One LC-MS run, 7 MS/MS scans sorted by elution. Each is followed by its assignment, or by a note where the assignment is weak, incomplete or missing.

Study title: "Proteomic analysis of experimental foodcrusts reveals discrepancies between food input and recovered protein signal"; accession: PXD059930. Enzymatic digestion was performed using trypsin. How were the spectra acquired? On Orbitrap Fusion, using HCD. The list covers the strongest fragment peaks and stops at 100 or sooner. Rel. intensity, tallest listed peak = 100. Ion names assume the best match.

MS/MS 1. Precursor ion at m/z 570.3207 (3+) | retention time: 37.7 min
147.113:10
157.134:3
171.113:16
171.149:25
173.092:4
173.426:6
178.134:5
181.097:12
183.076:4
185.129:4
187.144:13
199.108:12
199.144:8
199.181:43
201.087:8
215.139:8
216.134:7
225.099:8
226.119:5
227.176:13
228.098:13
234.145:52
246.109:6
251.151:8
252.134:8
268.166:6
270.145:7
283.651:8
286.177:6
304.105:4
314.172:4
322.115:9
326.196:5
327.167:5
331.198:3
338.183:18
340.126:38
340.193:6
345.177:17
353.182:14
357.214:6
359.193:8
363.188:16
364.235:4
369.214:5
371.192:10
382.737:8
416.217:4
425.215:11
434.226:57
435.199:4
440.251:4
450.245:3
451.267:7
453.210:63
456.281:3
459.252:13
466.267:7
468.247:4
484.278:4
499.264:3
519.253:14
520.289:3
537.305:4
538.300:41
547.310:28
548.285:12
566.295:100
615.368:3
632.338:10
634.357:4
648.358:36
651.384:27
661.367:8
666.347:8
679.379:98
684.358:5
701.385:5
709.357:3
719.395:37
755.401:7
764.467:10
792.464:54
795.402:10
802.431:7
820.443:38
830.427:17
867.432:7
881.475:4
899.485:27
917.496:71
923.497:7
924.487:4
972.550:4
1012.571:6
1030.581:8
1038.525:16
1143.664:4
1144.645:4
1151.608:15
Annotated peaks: 147.113 y1 +K, 234.145 y2 +S, 363.188 y3 +E, 434.226 y4 +A, 547.310 y5 +I, 648.358 y6 +T, 719.395 y7 +A, 820.443 y8 +T, 917.496 y9 +P, 459.252 y9²⁺, 1030.581 y10 +I, 1143.664 y11 +L, 227.176 b2 +LL, 566.295 b5 +DSH, 283.651 b5²⁺, 679.379 b6 +L, 340.193 b6²⁺, 792.464 b7 +I, 216.134 y2-H2O, 345.177 y3-H2O, 173.092 y3-H2O²⁺, 416.217 y4-H2O, 701.385 y7-H2O, 802.431 y8-H2O, 899.485 y9-H2O, 450.245 y9-H2O²⁺, 1012.571 y10-H2O, 548.285 b5-H2O, 661.367 b6-H2O, 972.550 b9-H2O, 1144.645 b11-H2O, 199.181 a2, 538.300 a5, 651.384 a6, 764.467 a7, 157.134 internal-IA-CO, 171.113 internal-PT-CO, 181.097 internal-PT-H2O, 183.076 internal-AE-H2O, 185.129 internal-IA, 187.144 internal-TI-CO, 199.108 internal-PT, 201.087 internal-AE, 215.139 internal-TI, 225.099 internal-SH, 251.151 internal-HL, 252.134 internal-PTA-H2O, 268.166 internal-ATI-H2O, 270.145 internal-PTA, 286.177 internal-ATI, 314.172 internal-IAE, 322.115 internal-DSH-H2O, 338.183 internal-SHL, 340.126 internal-DSH, 357.214 internal-ATIA, 364.235 internal-HLI, 371.192 internal-PTAT, 451.267 internal-SHLI, 453.210 internal-LDSH, 484.278 internal-PTATI
Matches:
  LLDSHLIPTATIAESK (99%)
Mass error: -0.3 ppm; Taxon: Beta vulgaris

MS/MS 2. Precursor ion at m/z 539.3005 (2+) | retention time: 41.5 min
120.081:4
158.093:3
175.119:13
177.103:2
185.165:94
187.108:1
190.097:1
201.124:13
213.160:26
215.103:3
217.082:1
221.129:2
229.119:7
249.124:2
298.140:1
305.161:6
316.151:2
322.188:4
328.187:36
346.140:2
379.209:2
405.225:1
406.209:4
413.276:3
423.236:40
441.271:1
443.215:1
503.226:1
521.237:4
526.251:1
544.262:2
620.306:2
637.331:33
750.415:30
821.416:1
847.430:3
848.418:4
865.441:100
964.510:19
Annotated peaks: 175.119 y1 +R, 322.188 y2 +F, 423.236 y3 +T, 637.331 y5 +VD, 750.415 y6 +I, 865.441 y7 +D, 964.510 y8 +V, 213.160 b2 +IV, 328.187 b3 +D, 441.271 b4 +I, 158.093 y1-NH3, 305.161 y2-NH3, 405.225 y3-H2O, 406.209 y3-NH3, 521.237 y4-NH3, 620.306 y5-NH3, 847.430 y7-H2O, 848.418 y7-NH3, 185.165 a2, 413.276 a4, 187.108 internal-VD-CO, 201.124 internal-DI-CO, 215.103 internal-VD, 217.082 internal-DT, 221.129 internal-TF-CO, 229.119 internal-DI, 249.124 internal-TF, 298.140 internal-VDT-H2O, 316.151 internal-VDT, 443.215 internal-DIVD, 120.081 imm(F)
Matches:
  IVDIVDTFR (99%)
Mass error: -0.2 ppm; Taxon: Beta vulgaris

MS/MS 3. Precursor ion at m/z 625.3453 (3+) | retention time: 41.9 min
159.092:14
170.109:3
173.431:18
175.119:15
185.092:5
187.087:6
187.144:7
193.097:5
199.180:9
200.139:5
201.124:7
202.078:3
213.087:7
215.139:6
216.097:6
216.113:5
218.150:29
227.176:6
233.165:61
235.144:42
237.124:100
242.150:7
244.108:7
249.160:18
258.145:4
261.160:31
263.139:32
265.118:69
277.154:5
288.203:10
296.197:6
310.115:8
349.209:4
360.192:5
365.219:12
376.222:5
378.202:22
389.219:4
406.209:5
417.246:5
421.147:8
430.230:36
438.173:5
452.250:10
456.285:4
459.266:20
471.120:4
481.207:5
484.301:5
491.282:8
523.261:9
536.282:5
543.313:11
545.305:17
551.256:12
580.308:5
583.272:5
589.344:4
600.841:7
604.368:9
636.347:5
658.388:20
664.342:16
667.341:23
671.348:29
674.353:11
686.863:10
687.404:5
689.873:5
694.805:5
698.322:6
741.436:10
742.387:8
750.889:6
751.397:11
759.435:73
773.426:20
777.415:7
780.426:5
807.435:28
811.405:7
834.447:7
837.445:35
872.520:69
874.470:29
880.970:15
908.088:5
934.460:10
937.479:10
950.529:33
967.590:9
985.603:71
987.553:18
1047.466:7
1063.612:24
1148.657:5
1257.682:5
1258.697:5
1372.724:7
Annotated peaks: 218.150 y2 +AK, 365.219 y3 +F, 452.250 y4 +S, 580.308 y5 +Q, 667.341 y6 +S, 780.426 y7 +I, 837.445 y8 +G, 950.529 y9 +L, 1063.612 y10 +L, 600.841 y11²⁺ +H, 1372.724 y13 +DG, 686.863 y13²⁺, 750.889 y14²⁺ +Q, 807.435 y15²⁺ +L, 880.970 y16²⁺ +F, 261.160 b2 +IF, 674.353 b6, 811.405 b7 +H, 406.209 b7²⁺, 200.139 y2-H2O, 201.124 y2-NH3, 742.387 y14-NH3²⁺, 233.165 a2, 258.145 internal-GIS, 310.115 internal-DGH, 389.219 internal-FLQ, 438.173 internal-QDGH
Matches:
  IFLQDGHLLGISQSFAK (99%)
Mass error: +2.3 ppm; Taxon: Beta vulgaris

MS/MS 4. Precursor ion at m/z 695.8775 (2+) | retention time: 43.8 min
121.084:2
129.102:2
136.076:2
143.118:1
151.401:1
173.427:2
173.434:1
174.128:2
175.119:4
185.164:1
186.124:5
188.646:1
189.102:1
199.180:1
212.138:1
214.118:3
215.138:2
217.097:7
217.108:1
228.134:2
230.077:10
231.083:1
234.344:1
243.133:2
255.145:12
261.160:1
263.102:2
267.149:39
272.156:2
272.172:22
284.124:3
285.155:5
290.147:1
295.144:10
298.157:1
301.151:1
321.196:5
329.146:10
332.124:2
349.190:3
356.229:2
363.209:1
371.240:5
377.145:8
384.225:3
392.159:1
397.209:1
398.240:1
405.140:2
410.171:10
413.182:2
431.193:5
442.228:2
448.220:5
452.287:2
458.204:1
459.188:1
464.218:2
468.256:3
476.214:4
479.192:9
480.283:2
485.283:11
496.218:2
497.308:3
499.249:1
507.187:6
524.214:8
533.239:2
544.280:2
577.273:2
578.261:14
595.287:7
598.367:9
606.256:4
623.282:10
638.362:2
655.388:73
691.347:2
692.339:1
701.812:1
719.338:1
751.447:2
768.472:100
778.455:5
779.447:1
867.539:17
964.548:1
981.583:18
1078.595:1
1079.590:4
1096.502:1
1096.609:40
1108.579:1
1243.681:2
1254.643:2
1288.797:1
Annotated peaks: 175.119 y1 +R, 272.172 y2 +P, 371.240 y3 +V, 485.283 y4 +N, 598.367 y5 +I, 655.388 y6 +G, 768.472 y7 +I, 867.539 y8 +V, 981.583 y9 +N, 1096.609 y10 +D, 1243.681 y11 +F, 295.144 b2 +FF, 410.171 b3 +D, 524.214 b4 +N, 623.282 b5 +V, 255.145 y2-NH3, 468.256 y4-NH3, 638.362 y6-NH3, 751.447 y7-NH3, 1078.595 y10-H2O, 1079.590 y10-NH3, 392.159 b3-H2O, 507.187 b4-NH3, 606.256 b5-NH3, 719.338 b6-NH3, 267.149 a2, 496.218 a4, 595.287 a5, 186.124 internal-NV-CO, 214.118 internal-NV, 228.134 internal-IN, 230.077 internal-DN, 263.102 internal-FD, 285.155 internal-GIN, 329.146 internal-DNV, 377.145 internal-FDN, 384.225 internal-NVIG, 398.240 internal-IGIN, 442.228 internal-DNVI, 476.214 internal-FDNV, 231.083 internal-DN 13C
Matches:
  FFDNVIGINVPR (99%)
Mass error: -0.0 ppm; Taxon: Beta vulgaris

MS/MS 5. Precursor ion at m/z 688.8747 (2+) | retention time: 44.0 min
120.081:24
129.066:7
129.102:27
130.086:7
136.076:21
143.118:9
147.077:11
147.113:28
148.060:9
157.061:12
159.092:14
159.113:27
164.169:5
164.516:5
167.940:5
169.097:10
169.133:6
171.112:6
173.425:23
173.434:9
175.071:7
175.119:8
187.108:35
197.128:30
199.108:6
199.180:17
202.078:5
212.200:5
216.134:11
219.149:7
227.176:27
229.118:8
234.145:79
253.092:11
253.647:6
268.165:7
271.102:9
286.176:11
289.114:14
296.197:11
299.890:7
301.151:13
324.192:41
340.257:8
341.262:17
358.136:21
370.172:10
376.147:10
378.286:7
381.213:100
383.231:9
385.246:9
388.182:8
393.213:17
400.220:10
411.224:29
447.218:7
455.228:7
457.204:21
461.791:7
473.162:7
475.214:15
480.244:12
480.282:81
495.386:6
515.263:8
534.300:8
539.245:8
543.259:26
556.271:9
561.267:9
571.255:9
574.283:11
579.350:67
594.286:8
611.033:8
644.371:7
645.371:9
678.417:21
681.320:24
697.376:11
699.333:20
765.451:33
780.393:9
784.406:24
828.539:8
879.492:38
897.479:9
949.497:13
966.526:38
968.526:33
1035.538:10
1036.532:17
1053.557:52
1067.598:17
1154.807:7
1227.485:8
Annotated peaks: 147.113 y1 +K, 234.145 y2 +S, 381.213 y3 +F, 480.282 y4 +V, 579.350 y5 +V, 678.417 y6 +V, 765.451 y7 +S, 383.231 y7²⁺, 879.492 y8 +N, 966.526 y9 +S, 1053.557 y10 +S, 324.192 b3 +[-17.0265]-QIV, 411.224 b4 +S, 699.333 b7 +SNS, 129.102 y1-H2O, 130.086 y1-NH3, 216.134 y2-H2O, 949.497 y9-NH3, 1035.538 y10-H2O, 1036.532 y10-NH3, 393.213 b4-H2O, 480.244 b5-H2O, 594.286 b6-H2O, 681.320 b7-H2O, 780.393 b8-H2O, 197.128 a2, 296.197 a3, 147.077 internal-SS-CO, 157.061 internal-SS-H2O, 159.113 internal-VS-CO, 169.097 internal-VS-H2O, 175.071 internal-SS, 187.108 internal-VS, 268.165 internal-SVV-H2O, 271.102 internal-SSN-H2O, 286.176 internal-SVV, 289.114 internal-SSN, 301.151 internal-NSV, 376.147 internal-SSNS, 385.246 internal-SVVV, 388.182 internal-VSSN, 400.220 internal-NSVV, 120.081 imm(F)
Matches:
  [-17.0265]-QIVSSNSVVVFSK (99%)
Mass error: +0.1 ppm; Taxon: Beta vulgaris

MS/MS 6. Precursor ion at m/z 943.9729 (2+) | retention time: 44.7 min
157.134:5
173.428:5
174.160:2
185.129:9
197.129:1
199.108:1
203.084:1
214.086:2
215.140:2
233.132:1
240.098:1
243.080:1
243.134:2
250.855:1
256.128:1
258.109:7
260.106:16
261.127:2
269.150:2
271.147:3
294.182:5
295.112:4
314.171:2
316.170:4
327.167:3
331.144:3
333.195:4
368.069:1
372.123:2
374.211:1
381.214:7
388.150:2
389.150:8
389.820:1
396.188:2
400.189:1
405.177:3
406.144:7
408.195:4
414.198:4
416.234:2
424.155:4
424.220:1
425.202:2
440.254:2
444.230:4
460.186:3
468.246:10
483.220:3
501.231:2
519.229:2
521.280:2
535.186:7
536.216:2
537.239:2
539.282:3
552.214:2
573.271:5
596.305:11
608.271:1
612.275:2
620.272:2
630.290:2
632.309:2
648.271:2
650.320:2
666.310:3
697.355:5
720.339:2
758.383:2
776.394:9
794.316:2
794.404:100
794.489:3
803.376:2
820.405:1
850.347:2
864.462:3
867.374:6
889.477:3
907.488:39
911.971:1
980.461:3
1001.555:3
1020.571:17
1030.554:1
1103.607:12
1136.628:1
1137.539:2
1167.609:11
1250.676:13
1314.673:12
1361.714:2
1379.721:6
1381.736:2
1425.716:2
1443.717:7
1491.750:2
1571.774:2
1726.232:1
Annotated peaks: 294.182 y2 +FK, 907.488 y9, 1020.571 y10 +L, 1167.609 y11 +M[+15.9949], 1314.673 y12 +F, 1443.717 y13 +E, 1571.774 y14 +Q, 185.129 b2 +LA, 316.170 b3 +M, 444.230 b4 +Q, 573.271 b5 +E, 720.339 b6 +F, 867.374 b7 +M[+15.9949], 980.461 b8 +L, 889.477 y9-H2O, 1103.607 y11-CH4SO, 1250.676 y12-CH4SO, 1379.721 y13-CH4SO, 1425.716 y13-H2O, 803.376 b7-CH4SO, 850.347 b7-NH3, 157.134 a2, 416.234 a4, 911.971 precursor-CH4SO²⁺, 331.144 internal-AMQ, 389.150 internal-MQE, 405.177 internal-QEF, 406.144 internal-EFM[+15.9949]-H2O, 408.195 internal-FM[+15.9949]L, 424.155 internal-EFM[+15.9949], 460.186 internal-AMQE, 536.216 internal-MQEF, 537.239 internal-EFM[+15.9949]L, 552.214 internal-QEFM[+15.9949]
Matches:
  LAMQEFM[+15.9949]LTPVGASTFK (65%)
  LAMQEFM[+15.9949]TLPVGASTFK (10%)
These differ by one swap of neighbours.

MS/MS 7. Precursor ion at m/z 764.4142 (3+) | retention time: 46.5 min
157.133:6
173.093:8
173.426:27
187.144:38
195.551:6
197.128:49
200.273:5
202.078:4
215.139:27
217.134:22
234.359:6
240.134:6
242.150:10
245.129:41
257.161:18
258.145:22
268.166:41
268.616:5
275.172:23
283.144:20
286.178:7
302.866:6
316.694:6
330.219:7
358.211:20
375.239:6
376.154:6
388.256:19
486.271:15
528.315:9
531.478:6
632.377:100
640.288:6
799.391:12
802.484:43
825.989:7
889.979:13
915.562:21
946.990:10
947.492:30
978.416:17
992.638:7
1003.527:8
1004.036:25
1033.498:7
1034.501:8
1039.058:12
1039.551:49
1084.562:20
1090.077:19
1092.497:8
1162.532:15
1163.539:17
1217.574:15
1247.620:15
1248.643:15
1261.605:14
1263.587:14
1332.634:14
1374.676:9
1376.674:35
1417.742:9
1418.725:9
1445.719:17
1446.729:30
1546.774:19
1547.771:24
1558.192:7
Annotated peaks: 275.172 y2 +QK, 388.256 y3 +I, 268.166 y4²⁺ +F, 632.377 y5 +P, 316.694 y5²⁺, 802.484 y7 +GL, 915.562 y8 +I, 946.990 y16²⁺, 1003.527 y17²⁺ +I, 1039.058 y18²⁺ +A, 215.139 b2 +IT, 286.178 b3 +A, 1084.562 b10, 1247.620 b11 +Y, 1376.674 b12 +E, 1546.774 b14 +IG, 257.161 y2-H2O, 258.145 y2-NH3, 197.128 b2-H2O, 187.144 a2, 173.093 internal-TA, 217.134 internal-PF-CO, 242.150 internal-IQ, 245.129 internal-PF, 358.211 internal-LPF, 486.271 internal-PFIQ, 1547.771 b14 13C
Matches:
  ITAIDVDREAYEIGLPFIQK (99%)
Mass error: -0.1 ppm; Taxon: Beta vulgaris